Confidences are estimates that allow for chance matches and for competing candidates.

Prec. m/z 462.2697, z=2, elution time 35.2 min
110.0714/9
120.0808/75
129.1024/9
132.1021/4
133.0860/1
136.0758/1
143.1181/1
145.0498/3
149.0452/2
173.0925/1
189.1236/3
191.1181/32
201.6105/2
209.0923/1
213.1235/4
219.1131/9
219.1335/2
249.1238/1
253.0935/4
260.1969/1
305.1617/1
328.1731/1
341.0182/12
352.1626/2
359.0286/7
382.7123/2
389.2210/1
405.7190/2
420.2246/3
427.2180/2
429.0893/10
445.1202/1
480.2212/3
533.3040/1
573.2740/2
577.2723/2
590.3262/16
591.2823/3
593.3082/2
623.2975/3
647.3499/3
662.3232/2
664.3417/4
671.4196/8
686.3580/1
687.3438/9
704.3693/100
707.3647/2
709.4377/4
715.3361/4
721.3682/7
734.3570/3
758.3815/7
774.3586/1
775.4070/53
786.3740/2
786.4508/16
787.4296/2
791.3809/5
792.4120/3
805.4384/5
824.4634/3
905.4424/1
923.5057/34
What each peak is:
132.1021: y1
260.1969: y2
709.4377: y6
824.4634: y7
352.1626: b3
480.2212: b4
593.3082: b5
664.3417: b6
775.4070: b7-NH3
110.0714: imm. H
First choice: VDHQIAKL (near certain)
Mods: none; Chemical formula: C41H70N12O12; Theoretical neutral mass: 922.5236 Da; Precursor mass error: +1.3 ppm; Explained intensity: 16%; Backbone bonds with an ion: 7 of 7; From protein: T-complex protein 1 subunit epsilon (CCT5, P48643); Position in protein: 83-90; Protein's organism: Homo sapiens; Residues the ladder does not order: none

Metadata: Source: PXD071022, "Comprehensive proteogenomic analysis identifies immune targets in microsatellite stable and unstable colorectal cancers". The sample comes from Homo sapiens. Recorded for this sample: material: primary tumor tissue (large intestine); clinical group: colorectal adenocarcinoma; extract: HLA class I peptides (W6/32 immunoprecipitation). Digestion enzyme: none used. The spectra were recorded on Orbitrap Ascend.